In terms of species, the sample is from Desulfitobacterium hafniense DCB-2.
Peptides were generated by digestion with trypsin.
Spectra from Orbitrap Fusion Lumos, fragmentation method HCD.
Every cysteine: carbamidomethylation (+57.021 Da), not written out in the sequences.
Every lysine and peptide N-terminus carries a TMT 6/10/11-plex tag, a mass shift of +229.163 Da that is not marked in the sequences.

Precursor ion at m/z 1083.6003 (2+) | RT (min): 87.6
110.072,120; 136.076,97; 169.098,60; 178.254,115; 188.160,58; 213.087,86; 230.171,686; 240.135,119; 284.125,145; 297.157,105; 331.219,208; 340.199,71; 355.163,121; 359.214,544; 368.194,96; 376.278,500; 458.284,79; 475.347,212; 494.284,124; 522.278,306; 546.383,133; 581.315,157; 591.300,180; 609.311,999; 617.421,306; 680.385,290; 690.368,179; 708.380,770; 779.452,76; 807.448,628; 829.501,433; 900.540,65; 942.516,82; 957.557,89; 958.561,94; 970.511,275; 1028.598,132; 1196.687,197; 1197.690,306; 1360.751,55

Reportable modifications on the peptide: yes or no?
None.

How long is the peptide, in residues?
Peptide length = 17 residues.

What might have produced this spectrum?
EYSVVYPAAGAPDAAVK
Match probability: 99%

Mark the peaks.
136.076 [Imm-Y] | 169.098 [int PA] | 213.087 [int PD] | 230.171 [intact tag] | 240.135 [int PAA] | 284.125 [int APD] | 297.157 [int PAAG] | 331.219 [a1] | 355.163 [int APDA] | 359.214 [b1] | 368.194 [int PAAGA] | 376.278 [y1] | 475.347 [y2] | 494.284 [a2] | 522.278 [b2] | 546.383 [y3] | 581.315 [a3] | 591.300 [b3-H2O] | 609.311 [b3] | 617.421 [y4] | 680.385 [y12(2+)] | 690.368 [b4-H2O] | 708.380 [b4] | 779.452 [y14(2+)] | 807.448 [b5] | 829.501 [y6] | 900.540 [y7] | 942.516 [a6] | 957.557 [y8] | 958.561 [y8 isotope] | 970.511 [b6] | 1028.598 [y9] | 1196.687 [y11]

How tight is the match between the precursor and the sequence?
Using the theoretical m/z of 1083.5960, one obtains an error of +4.0 ppm.